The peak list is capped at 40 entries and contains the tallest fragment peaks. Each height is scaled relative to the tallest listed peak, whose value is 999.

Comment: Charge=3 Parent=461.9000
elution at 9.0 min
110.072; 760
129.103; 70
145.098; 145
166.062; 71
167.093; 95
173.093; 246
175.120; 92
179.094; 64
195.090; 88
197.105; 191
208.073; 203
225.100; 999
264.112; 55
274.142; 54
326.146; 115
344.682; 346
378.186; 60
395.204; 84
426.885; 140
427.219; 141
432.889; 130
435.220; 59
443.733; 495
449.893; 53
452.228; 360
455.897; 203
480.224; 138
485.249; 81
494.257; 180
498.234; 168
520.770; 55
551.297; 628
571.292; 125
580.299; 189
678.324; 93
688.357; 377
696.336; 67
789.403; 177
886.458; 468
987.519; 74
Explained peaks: y1 +R = 175.120 | y3 +NY = 452.228 | y4 +V = 551.297 | y5 +H = 688.357 | y5++ = 344.682 | y6 +T = 789.403 | y6++ = 395.204 | y7 +P = 886.458 | y7++ = 443.733 | y8++ +T = 494.257 | y10++ +TA = 580.299 | y11+++ +H = 432.889 | b2 +SH = 225.100 | b3 +T = 326.146 | b5 +AT = 498.234 | b7 +PT = 696.336 | y7-NH3++ = 435.220 | y8-H2O++ = 485.249 | y9-H2O++ = 520.770 | y10-H2O++ = 571.292 | b5-H2O = 480.224 | b7-H2O = 678.324 | a2 = 197.105 | p-H2O+++ = 455.897 | internal TA-CO = 145.098 | internal TA = 173.093 | internal TAT = 274.142 | imm H = 110.072
Interpretation: SHTATPTHVNYR (confidence 0.99)
Modified residues: none
Explained intensity: 86%
Bonds covered: 10 of 11
From protein: Purine nucleoside phosphorylase (mtnP, A0A4P6HMP7)
Location: 55-66
Measured neutral mass: 1382.678 Da

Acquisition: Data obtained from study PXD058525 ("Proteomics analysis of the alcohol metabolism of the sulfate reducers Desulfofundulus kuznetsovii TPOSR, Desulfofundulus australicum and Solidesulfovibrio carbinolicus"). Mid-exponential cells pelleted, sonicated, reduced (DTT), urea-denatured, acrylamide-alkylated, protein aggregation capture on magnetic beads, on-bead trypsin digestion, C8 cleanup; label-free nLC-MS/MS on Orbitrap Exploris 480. Experimental condition: material: cells; genotype: wild type; treatment: electron donor: methanol; dose: 20 mM; medium: sulfate basal medium with cobalt and vitamin B12; time: mid-exponential phase. Protease: trypsin. Acquisition details: instrument Orbitrap Exploris 480, fragmentation HCD.